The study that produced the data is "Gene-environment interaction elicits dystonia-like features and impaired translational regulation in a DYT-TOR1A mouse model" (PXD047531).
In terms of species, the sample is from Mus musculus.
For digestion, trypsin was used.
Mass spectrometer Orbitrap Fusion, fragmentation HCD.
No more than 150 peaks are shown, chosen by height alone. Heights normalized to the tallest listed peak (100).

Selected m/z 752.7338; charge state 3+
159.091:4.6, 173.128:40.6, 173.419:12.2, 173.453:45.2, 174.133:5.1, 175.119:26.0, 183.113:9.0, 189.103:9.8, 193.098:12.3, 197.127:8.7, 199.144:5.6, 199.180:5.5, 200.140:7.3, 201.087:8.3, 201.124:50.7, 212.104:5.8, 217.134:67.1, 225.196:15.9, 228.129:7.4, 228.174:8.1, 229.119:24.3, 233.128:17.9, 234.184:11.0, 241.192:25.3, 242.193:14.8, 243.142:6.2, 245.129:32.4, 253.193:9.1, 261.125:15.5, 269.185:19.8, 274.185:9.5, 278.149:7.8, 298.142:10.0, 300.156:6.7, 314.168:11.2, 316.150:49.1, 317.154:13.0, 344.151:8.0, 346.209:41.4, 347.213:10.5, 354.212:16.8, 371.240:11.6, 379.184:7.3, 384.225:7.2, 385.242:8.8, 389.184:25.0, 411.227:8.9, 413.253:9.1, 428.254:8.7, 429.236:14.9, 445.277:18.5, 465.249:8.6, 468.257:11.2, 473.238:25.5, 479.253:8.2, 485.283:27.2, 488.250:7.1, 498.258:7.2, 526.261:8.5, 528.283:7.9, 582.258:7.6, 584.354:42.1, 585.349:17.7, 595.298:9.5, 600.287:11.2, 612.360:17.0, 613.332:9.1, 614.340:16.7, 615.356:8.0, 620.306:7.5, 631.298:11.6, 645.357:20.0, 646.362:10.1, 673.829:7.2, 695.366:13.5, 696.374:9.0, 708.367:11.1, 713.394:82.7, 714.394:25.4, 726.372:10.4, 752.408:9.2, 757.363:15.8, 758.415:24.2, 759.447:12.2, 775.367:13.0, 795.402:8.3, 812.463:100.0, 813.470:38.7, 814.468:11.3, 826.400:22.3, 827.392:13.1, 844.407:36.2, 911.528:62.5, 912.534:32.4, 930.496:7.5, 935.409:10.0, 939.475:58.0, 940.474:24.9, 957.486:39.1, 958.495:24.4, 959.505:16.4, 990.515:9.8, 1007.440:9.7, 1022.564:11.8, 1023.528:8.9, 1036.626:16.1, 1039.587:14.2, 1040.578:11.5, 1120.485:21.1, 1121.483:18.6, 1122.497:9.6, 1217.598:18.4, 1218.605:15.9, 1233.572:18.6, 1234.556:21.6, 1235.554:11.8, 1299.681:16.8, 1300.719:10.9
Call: [Delta:H(2)C(2)]-AFLDFHSLPYQVVEVNPVR - 85%
Mass error: +2.5 ppm
Share of listed intensity explained: 54%
Cleavages seen: 15 of 18
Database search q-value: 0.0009
From protein: Prostaglandin E synthase 2 (Ptges2, Q8BWM0)
Residues: 117-135
Taxon: Mus musculus
Residues the ladder does not order: A1-F2, L3-D4, P9-Y10
What each peak is: y1 (175.119), y2 (274.185), y3 (371.240), y4 (485.283), y4 2+ (243.142), y5 (584.354), y6 (713.394), y7 (812.463), y8 (911.528), y9 (1039.587), b2 (245.129), b4 (473.238), b5 (620.306), b6 (757.363), b6 2+ (379.184), b7 (844.407), b8 (957.486), b10 (1217.598), y3-NH3 (354.212), y4-NH3 (468.257), y9-NH3 (1022.564), b8-H2O (939.475), a2 (217.134), SL-CO internal (173.128), SL-H2O internal (183.113), PV internal (197.127), VV internal (199.144), SL internal (201.124), NP internal (212.104), LD internal (229.119), PY-CO internal (233.128), PY internal (261.125), PYQ internal (389.184), PYQV internal (488.250), SL-CO internal M+1 (174.133), y6 M+1 (714.394), y7 M+1 (813.470), y7 M+2 (814.468), y8 M+1 (912.534), b8-H2O M+1 (940.474), b8 M+1 (958.495), b8 M+2 (959.505), b10 M+1 (1218.605)